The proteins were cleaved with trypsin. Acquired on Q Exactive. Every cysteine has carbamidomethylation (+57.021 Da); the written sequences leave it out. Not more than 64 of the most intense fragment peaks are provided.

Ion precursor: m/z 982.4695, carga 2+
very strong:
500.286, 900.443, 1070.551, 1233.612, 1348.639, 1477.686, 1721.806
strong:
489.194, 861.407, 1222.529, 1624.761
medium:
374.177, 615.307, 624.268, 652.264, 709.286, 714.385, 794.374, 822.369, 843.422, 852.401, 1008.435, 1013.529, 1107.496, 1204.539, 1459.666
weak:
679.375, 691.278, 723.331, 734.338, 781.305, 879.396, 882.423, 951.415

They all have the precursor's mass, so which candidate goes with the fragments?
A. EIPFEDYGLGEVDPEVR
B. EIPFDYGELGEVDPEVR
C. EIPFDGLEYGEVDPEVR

A

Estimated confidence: 99%
Peak annotations: 500.286 is y4, 615.307 is y5, 714.385 is y6, 843.422 is y7, 900.443 is y8, 1013.529 is y9, 1070.551 is y10, 1233.612 is y11, 1348.639 is y12, 1477.686 is y13, 1624.761 is y14, 1721.806 is y15, 861.407 is y15++, 951.415 is b8, 1459.666 is y13-H2O, 852.401 is y15-H2O++, 652.264 is int. PFEDY, 709.286 is int. PFEDYG